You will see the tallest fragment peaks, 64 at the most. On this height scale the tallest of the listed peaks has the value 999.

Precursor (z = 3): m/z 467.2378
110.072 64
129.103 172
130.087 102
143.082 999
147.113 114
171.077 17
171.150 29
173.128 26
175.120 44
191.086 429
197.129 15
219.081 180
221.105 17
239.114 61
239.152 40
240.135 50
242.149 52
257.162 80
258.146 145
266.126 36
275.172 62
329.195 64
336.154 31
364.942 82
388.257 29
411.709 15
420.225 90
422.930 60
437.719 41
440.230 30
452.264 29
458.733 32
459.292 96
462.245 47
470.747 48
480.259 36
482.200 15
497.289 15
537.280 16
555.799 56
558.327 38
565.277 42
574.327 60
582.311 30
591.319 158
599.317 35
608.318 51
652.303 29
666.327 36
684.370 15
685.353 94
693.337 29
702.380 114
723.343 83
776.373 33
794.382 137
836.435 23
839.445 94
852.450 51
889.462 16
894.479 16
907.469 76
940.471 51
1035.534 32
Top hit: SMAGLTHQDALQK (confidence 99%)
Modifications: none; Monoisotopic mass: 1398.6925 Da; Mass error: -0.7 ppm; Backbone bonds with an ion: 10 of 12; Protein match: Pro-interleukin-16 (IL16, Q14005); Species: Homo sapiens; Residues the ladder does not order: S1-M2, G4-L5
Ions assigned:
110.072  immonium H
129.103  y1-H2O
130.087  y1-NH3
147.113  y1
191.086  a2
219.081  b2
221.105  internal-TH-H2O
239.114  internal-TH
242.149  internal-LQ
257.162  y2-H2O
258.146  y2-NH3
266.126  internal-HQ
275.172  y2
388.257  y3
411.709  y7-NH3++
420.225  y7++
459.292  y4
470.747  y8++
480.259  internal-LTHQ
482.200  internal-THQD
555.799  y10++
574.327  y5
582.311  y11-H2O++
591.319  y11++
684.370  y6-H2O
685.353  y6-NH3
702.380  y6
839.445  y7

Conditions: The sample material stems from Homo sapiens. Acquired with HCD fragmentation.